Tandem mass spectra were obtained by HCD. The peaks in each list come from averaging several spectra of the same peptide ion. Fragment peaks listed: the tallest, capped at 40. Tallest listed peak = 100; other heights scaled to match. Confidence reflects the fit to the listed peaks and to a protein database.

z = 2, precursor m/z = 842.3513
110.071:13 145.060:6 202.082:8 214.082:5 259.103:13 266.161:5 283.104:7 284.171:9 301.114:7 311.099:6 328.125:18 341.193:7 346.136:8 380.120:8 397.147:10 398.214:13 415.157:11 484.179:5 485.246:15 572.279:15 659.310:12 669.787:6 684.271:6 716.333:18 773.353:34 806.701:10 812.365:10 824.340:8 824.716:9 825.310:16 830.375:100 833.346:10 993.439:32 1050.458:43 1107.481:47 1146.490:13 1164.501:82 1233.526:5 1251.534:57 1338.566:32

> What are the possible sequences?
1. SGGGSSSGGGYGGGSSSGGHK (confident, 99%)

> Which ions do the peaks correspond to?
y2	284.17
y3	341.19
y4	398.21
y5	485.25
y6	572.28
y7	659.31
y8	716.33
y9	773.35
y10	830.38
y11	993.44
y12	1050.46
y13	1107.48
y14	1164.50
y15	1251.53
y16	1338.57
y16++	669.79
b2	145.06
b3	202.08
b4	259.10
b5	346.14
y2-H2O	266.16
y10-H2O	812.37
y14-H2O	1146.49
y15-H2O	1233.53
b5-H2O	328.13
b6-H2O	415.16
prec-H2O++	833.35
imm H	110.07

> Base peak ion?
m/z 830.375 is y10: the last 10 residues (GGGSSSGGHK), charge 1+.